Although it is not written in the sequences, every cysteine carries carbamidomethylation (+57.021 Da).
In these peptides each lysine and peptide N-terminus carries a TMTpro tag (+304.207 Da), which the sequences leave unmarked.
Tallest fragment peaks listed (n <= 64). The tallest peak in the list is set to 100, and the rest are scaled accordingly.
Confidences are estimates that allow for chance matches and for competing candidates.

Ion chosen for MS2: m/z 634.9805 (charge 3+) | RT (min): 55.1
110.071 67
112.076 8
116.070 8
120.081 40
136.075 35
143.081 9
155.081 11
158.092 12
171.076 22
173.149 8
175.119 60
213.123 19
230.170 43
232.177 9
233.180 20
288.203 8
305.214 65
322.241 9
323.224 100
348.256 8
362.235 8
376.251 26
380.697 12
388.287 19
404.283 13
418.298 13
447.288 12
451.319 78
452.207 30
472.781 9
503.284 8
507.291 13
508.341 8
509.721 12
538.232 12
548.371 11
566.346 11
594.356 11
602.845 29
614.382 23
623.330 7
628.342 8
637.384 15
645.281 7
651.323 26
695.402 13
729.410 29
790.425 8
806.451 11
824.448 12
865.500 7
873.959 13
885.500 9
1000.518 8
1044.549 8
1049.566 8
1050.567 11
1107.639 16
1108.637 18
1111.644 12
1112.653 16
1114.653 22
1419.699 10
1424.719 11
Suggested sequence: WCHDN[Deamidated]GVN[Deamidated]YK
P(correct): 0.99
Calculated monoisotopic mass: 1901.9227 Da; Precursor error: -1.6 ppm; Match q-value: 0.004; Protein: Fibronectin (FN1, P02751)
Peak annotations:
ion	m/z
y1	451.32
imm H	110.07
intact tag	305.21
imm Y	136.08
b4^2	452.21
y3	729.41
b2	651.32
y2	614.38
b6^2	538.23
b5^2	509.72
y5	885.50
y6	1000.52
a2	623.33
b8^2	645.28

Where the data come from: The sample was obtained from Homo sapiens. Proteins were proteolysed with trypsin. MS/MS on Orbitrap Exploris 480, fragmentation by HCD.